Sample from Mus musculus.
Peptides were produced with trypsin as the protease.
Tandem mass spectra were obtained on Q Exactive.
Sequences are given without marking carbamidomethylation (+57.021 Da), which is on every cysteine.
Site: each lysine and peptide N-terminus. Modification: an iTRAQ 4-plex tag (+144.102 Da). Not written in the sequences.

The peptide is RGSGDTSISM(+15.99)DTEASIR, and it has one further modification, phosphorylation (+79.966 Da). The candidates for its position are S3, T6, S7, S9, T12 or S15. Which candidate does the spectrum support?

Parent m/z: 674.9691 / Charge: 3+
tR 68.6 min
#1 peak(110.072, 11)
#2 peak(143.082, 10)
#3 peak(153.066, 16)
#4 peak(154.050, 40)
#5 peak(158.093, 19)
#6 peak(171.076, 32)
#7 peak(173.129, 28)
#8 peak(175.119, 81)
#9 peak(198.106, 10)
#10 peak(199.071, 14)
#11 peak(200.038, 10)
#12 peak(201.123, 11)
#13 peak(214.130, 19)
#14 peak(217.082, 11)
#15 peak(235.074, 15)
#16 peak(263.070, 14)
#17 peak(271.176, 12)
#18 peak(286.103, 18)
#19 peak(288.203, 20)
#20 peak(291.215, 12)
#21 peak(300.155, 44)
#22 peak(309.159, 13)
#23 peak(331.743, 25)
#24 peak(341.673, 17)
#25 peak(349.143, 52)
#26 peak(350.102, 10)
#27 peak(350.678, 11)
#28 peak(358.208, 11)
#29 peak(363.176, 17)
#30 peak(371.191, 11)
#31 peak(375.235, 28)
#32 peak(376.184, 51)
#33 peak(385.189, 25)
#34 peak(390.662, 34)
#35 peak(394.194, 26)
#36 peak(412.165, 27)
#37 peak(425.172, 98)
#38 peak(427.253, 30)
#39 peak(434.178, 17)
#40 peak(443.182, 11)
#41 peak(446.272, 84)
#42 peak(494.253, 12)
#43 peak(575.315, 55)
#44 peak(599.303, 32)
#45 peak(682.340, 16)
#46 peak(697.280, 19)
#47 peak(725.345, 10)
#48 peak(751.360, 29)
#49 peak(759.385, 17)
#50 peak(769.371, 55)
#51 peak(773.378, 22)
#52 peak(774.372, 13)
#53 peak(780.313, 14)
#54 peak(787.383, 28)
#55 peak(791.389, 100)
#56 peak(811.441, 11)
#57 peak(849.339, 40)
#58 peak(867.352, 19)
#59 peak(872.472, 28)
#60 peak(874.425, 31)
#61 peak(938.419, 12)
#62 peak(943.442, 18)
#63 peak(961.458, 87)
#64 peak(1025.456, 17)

Answer: S3 (RGS(+79.97)GDTSISM(+15.99)DTEASIR). b5++ at 349.143 and b5+ at 697.280 will fit S3 but will not fit T6. b5++ at 349.143 and b5+ at 697.280 can be matched with the modification on S3, but not with it on S7. Ion(s) b5++ at 349.143, b5+ at 697.280 and y9+ at 1025.456: match for S3, no match for S9.

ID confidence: secure
Peaks accounted for: 158.093 (y1-NH3+), 173.129 (int. SI-CO), 175.119 (y1+), 199.071 (int. DT-H2O), 201.123 (int. SI), 214.130 (b3-H3PO4++), 217.082 (int. DT), 235.074 (int. SM(+15.99)), 263.070 (int. M(+15.99)D), 271.176 (y2-NH3+), 288.203 (y2+), 300.155 (b5-H3PO4++), 349.143 (b5++), 350.102 (int. SM(+15.99)D), 350.678 (b6-H3PO4++), 358.208 (y3-NH3+), 375.235 (y3+), 390.662 (b6-H2O++), 394.194 (b7-H3PO4++), 427.253 (b3-H3PO4+), 434.178 (b7-H2O++), 443.182 (b7++), 446.272 (y4+), 494.253 (b9-H3PO4++), 575.315 (y5+), 599.303 (b5-H3PO4+), 697.280 (b5+), 773.378 (y7-H2O+), 780.313 (b6-H2O+), 787.383 (b7-H3PO4+), 791.389 (y7+), 867.352 (b7-H2O+), 874.425 (y8-CH4SO+), 938.419 (y8+), 961.458 (y9-CH4SO+), 1025.456 (y9+)